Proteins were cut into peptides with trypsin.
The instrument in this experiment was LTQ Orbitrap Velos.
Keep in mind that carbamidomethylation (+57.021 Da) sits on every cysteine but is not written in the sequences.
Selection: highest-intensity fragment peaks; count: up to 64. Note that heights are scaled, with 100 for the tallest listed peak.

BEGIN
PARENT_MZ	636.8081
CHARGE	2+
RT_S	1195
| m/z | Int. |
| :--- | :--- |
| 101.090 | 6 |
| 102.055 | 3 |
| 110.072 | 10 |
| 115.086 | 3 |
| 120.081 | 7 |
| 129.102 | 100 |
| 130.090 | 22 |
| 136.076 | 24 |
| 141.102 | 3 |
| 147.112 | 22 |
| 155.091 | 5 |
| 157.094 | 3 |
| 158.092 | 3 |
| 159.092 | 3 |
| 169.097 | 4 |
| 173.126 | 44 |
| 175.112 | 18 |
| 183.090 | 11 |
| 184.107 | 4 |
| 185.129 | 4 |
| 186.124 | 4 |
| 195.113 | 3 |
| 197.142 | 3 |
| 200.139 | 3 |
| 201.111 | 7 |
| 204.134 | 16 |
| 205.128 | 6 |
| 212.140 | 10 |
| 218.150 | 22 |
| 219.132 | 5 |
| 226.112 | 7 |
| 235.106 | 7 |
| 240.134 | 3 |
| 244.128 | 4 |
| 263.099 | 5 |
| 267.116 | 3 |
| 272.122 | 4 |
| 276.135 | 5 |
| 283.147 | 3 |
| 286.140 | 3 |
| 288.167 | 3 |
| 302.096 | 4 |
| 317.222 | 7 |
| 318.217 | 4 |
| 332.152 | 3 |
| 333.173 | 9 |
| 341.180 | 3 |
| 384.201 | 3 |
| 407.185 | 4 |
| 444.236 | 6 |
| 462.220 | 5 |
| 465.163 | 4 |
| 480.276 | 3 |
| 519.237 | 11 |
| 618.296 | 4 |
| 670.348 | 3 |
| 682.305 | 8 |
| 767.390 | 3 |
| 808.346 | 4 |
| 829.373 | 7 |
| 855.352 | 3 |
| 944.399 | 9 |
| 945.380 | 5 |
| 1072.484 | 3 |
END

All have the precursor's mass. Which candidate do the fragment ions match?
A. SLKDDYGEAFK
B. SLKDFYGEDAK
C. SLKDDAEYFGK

Choice B, SLKDFYGEDAK. For the b and y ions, the match counts are 4 for A, 9 for B and 5 for C.

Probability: 0.99
Fragment matches:
| m/z | ion |
|---|---|
| 102.06 | imm(E) |
| 120.08 | imm(F) |
| 129.10 | y(1)-H2O |
| 136.08 | imm(Y) |
| 147.11 | y(1) |
| 173.13 | a(2) |
| 200.14 | y(2)-H2O |
| 218.15 | y(2) |
| 302.10 | internal GED |
| 333.17 | y(3) |
| 462.22 | y(4) |
| 465.16 | internal YGED |
| 519.24 | y(5) |
| 682.31 | y(6) |
| 829.37 | y(7) |
| 944.40 | y(8) |
| 1072.48 | y(9) |